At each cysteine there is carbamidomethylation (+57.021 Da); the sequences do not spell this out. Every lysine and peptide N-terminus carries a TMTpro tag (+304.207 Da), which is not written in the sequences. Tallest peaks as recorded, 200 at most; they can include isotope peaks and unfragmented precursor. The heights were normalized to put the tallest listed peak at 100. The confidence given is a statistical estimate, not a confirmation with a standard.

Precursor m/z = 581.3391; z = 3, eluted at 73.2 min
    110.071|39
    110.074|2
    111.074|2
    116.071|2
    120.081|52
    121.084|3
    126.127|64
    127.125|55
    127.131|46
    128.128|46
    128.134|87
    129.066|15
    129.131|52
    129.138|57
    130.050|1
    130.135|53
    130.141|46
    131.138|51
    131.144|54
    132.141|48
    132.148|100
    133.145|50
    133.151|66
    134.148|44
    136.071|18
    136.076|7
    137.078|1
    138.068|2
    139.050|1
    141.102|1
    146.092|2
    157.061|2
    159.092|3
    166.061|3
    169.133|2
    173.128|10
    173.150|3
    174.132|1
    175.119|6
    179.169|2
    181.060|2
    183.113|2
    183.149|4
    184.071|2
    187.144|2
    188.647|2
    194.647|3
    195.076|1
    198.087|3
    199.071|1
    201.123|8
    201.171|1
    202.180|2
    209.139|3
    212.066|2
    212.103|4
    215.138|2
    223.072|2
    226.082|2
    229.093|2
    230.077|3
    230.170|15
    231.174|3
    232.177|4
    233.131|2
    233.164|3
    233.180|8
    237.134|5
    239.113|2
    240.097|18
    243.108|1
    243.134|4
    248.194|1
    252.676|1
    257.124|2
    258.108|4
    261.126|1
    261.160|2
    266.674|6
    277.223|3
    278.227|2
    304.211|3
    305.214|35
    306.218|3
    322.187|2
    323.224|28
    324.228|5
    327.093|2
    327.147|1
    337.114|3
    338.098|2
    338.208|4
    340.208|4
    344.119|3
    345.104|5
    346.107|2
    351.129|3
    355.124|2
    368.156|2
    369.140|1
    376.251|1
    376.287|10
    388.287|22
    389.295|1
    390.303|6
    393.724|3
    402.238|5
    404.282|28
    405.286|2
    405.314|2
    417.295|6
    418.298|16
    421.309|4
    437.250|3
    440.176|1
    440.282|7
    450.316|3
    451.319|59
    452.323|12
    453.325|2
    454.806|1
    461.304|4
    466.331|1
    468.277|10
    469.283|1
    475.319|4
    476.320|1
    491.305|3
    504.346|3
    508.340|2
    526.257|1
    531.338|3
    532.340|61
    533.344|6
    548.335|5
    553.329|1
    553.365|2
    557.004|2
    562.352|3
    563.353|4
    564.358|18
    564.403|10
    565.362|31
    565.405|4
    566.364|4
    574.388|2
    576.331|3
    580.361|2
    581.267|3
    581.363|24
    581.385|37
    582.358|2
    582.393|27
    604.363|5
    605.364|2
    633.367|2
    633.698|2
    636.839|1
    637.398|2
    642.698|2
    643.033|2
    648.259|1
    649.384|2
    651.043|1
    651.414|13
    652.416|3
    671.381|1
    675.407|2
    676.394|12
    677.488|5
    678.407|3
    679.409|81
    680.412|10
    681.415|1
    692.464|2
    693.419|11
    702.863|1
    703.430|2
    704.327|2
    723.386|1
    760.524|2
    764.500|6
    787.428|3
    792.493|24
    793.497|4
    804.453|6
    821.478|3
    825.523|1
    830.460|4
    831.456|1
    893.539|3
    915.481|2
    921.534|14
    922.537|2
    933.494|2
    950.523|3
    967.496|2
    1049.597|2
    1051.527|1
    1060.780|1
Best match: VQFLEQQNK
Estimated confidence: 99%
PTMs: only the fixed ones
Precursor mass error: -3.7 ppm
Explained intensity: 70%
Cleavages seen: 8 of 8
Protein match: Keratin, type II cytoskeletal 4 (KRT4, P19013)
Residues: 155-163
Observed mass: 1740.995 Da
Order not fixed by the main ion series: none
Fragment matches: 132.15 [tag reporter]; 128.13 [tag reporter]; 679.41 [b3+]; 133.15 [tag reporter]; 126.13 [tag reporter]; 532.34 [b2+]; 451.32 [y1+]; 129.14 [tag reporter]; 127.13 [tag reporter]; 131.14 [tag reporter]; 130.14 [tag reporter]; 129.13 [tag reporter]; 120.08 [F immonium]; 131.14 [tag reporter]; 133.15 [tag reporter]; 132.14 [tag reporter]; 128.13 [tag reporter]; 127.13 [tag reporter]; 130.14 [tag reporter]; 134.15 [tag reporter]; 305.21 [tag ion]; 565.36 [y2+]; 404.28 [b1+]; 792.49 [b4+]; 240.10 [int EQ-H2O]; 921.53 [b5+]; 651.41 [a3+]; 676.39 [y3-NH3+]; 452.32 [y1+ isotope]; 693.42 [y3+]; 680.41 [b3+ isotope]; 376.29 [a1+]; 804.45 [y4-NH3+]; 764.50 [a4+]; 533.34 [b2+ isotope]; 548.34 [y2-NH3+]; 243.13 [int LE]; 793.50 [b4+ isotope]; 566.36 [y2+ isotope]; 258.11 [int EQ]; 504.35 [a2+]; 306.22 [tag ion isotope]; 893.54 [a5+]; 121.08 [F immonium isotope]; 233.16 [int FL-CO]; 821.48 [y4+]; 950.52 [y5+]; 652.42 [a3+ isotope]; 675.41 [y3-H2O+]; 257.12 [int QQ]; 1049.60 [b6+]; 215.14 [int LE-CO]; 453.33 [y1+ 2nd isotope]; 922.54 [b5+ isotope]; 405.29 [b1+ isotope]; 933.49 [y5-NH3+]; 261.16 [int FL]; 243.11 [int QN]; 681.42 [b3+ 2nd isotope]

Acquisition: Species sampled: Homo sapiens. The enzyme used for digestion was trypsin. Measured on Orbitrap Exploris 480 (HCD).